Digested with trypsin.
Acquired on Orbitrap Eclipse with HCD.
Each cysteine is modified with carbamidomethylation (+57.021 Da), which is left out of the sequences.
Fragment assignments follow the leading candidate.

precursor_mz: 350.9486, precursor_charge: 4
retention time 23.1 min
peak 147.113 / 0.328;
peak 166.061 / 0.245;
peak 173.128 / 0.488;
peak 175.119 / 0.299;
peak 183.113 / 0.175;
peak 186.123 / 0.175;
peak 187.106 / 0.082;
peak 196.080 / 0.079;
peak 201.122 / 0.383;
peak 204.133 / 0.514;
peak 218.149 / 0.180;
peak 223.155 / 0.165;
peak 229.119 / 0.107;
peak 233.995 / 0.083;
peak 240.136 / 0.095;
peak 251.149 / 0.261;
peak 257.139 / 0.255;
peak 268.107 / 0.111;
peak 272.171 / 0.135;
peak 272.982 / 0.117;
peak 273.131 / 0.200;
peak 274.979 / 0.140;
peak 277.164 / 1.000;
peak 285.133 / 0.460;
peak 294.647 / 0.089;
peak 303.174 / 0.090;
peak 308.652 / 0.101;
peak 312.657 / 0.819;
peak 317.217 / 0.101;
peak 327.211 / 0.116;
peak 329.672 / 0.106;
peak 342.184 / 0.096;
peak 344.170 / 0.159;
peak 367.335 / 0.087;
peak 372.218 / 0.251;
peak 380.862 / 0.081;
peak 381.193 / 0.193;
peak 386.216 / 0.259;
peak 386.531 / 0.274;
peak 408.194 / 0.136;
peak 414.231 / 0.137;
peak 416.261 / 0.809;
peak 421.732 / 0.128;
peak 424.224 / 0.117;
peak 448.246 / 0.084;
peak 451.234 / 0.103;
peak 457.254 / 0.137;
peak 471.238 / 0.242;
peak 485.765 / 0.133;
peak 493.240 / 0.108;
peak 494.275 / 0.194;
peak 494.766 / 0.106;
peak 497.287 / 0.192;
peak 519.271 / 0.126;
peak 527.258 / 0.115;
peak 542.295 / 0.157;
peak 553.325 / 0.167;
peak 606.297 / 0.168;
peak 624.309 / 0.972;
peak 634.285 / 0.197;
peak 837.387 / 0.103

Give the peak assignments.
y1 = 147.113, y2 = 204.133, y11(2+) = 519.271, b7(2+) = 386.216, b8(2+) = 421.732, b9(2+) = 457.254, b10(2+) = 485.765, y2-H2O = 186.123, y2-NH3 = 187.106, y4-NH3 = 414.231, y6-NH3 = 542.295, b9-H2O(2+) = 448.246

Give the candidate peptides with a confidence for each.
{"LIHGVNHAAGQVGK": "firm, 99%"}

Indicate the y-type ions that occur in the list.
y1, y2 and y11.

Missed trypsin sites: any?
Missed sites: 0.